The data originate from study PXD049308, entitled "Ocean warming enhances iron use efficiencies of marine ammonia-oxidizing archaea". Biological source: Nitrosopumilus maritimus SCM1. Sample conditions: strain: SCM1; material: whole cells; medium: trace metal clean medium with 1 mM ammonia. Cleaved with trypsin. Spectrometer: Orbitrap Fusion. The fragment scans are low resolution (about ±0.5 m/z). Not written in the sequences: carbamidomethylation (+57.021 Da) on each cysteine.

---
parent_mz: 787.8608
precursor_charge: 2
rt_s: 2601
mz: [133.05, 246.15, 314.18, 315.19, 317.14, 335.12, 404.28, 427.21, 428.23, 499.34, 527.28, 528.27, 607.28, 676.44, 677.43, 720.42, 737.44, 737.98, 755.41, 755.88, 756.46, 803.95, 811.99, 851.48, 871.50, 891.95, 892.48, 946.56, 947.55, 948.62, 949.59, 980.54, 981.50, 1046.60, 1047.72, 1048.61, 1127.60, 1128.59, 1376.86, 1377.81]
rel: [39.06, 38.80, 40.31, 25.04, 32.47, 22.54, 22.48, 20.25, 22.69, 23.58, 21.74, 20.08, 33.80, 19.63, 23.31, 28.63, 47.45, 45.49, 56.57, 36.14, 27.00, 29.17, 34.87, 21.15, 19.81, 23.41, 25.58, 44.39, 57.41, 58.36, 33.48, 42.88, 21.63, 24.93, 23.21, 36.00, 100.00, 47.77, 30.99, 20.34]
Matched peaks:
y5: 607.28
y6: 720.42
y7: 851.48
y8: 980.54
y9: 1127.60
b3: 335.12
b3-H2O: 317.14
y8 13C: 981.50
y9 13C: 1128.59
Possible identities:
1) SSCIFEMIEETTK (confidence 0.99)
Elemental formula: C66H107N15O25S2 | Mass error: +4.2 ppm | Intensity explained: 26% | Bond coverage: 6 of 12 | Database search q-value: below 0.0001 | Source protein: Riboflavin synthase (Nmar_1617, A9A635) | Location: 62-74 | Residues the ladder does not order: S1-C3, E9-K13